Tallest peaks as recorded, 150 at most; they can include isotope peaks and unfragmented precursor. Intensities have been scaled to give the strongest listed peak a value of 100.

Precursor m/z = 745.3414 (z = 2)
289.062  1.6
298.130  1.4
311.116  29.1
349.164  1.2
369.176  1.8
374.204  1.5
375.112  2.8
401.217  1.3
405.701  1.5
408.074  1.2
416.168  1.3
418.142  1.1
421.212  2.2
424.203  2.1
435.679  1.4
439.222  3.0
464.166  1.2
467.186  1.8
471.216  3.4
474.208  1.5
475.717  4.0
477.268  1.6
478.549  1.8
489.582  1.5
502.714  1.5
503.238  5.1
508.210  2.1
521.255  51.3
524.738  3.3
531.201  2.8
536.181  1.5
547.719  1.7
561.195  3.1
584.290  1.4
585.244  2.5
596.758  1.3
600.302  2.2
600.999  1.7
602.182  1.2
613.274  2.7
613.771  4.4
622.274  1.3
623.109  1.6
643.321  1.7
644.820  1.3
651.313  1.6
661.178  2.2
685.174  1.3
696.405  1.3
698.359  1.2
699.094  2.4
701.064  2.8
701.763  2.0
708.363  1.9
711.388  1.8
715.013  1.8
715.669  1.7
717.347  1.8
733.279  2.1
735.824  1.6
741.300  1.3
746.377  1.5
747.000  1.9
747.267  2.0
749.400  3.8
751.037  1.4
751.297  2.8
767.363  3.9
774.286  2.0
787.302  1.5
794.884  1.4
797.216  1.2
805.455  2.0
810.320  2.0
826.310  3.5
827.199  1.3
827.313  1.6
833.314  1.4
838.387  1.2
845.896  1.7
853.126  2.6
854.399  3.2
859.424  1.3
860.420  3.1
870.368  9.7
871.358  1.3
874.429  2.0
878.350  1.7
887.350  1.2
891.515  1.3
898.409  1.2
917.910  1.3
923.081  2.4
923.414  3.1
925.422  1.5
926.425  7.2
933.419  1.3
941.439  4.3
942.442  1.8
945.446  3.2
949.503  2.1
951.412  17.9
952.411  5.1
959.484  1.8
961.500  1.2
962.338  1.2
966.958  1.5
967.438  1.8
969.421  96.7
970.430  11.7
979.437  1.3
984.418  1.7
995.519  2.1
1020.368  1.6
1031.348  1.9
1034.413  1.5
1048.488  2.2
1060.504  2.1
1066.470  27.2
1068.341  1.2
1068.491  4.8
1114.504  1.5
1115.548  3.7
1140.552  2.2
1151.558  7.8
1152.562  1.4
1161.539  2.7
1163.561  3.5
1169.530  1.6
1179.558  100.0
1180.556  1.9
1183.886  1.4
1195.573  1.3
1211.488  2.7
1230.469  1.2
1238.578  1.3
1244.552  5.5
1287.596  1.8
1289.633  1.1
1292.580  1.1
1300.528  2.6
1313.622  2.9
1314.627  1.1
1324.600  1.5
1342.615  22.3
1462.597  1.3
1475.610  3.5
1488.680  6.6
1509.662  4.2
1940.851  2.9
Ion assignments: y2+ = 311.116, y3+ = 424.203, y4+ = 521.255, y8+ = 959.484, y10+ = 1115.548, y12+ = 1287.596, b4+ = 375.112, b6+ = 531.201, b9++ = 435.679, b10+ = 969.421, b11+ = 1066.470, b12+ = 1179.558, b13+ = 1342.615, y4-H2O+ = 503.238, b8-H2O+ = 751.297, b10-H2O+ = 951.412, b11-H2O++ = 524.738, b12-H2O+ = 1161.539, b13-H2O+ = 1324.600, a12+ = 1151.558, a13+ = 1314.627, internal-PIY = 374.204, internal-VTHT = 439.222, b10-H2O+ isotope = 952.411, b10+ isotope = 970.430, a12+ isotope = 1152.562, b12+ isotope = 1180.556
Proposed sequence: DSGDGVTHTVPIYE
Certainty: 0.99
Lower-ranked matches: -
PTMs: none
Mass error: -3.4 ppm
Intensity explained: 61%
Neutral mass: 1488.668 Da
Order taken from the database: D1-S2, G3-D4, G5-V6, T7-T9

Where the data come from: The sample is from Homo sapiens. Conditions of this sample: material: pleural effusion cells; clinical group: epithelioid malignant pleural mesothelioma; extract: HLA class I peptides (W6/32 immunoprecipitation). No enzymatic digestion preceded the measurement of these peptides. Instrument used: Bruker Daltonics timsTOF series.